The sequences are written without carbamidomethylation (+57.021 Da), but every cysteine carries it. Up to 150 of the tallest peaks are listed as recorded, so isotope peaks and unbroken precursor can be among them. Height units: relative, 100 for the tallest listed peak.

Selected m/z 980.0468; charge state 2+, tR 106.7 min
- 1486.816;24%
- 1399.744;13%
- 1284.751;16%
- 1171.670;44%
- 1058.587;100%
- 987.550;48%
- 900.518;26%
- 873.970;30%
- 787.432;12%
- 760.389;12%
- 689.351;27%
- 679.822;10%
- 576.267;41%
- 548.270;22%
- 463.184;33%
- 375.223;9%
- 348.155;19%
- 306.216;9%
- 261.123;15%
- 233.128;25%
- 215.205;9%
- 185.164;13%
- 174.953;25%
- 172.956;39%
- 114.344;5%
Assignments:
| m/z | ion |
|---|---|
| 185.16 | a2 |
| 233.13 | internal PY-CO |
| 261.12 | internal PY |
| 348.16 | internal PYS |
| 375.22 | y3 |
| 463.18 | internal PYSD |
| 576.27 | internal PYSDL |
| 689.35 | internal PYSDLI |
| 787.43 | y7 |
| 873.97 | y16++ |
| 900.52 | y8 |
| 987.55 | y9 |
| 1058.59 | y10 |
| 1171.67 | y11 |
| 1284.75 | y12 |
| 1486.82 | y14 |
Shortlist:
1) IVPYSDLIASLQNGIVEK (0.99)
Mods: none | Precursor error: +3.4 ppm | Cleavages seen: 9 of 17 | Protein: Inactive ATP-dependent zinc metalloprotease FTSHI 3 (KIW84_011624, A0A9D5BFE7) | Location: 180-197 | Organism: Pisum sativum

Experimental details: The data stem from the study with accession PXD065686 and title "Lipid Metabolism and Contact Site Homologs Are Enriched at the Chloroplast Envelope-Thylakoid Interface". The sample was obtained from Lathyrus oleraceus. Proteins were digested with trypsin. The instrument used was Orbitrap Eclipse.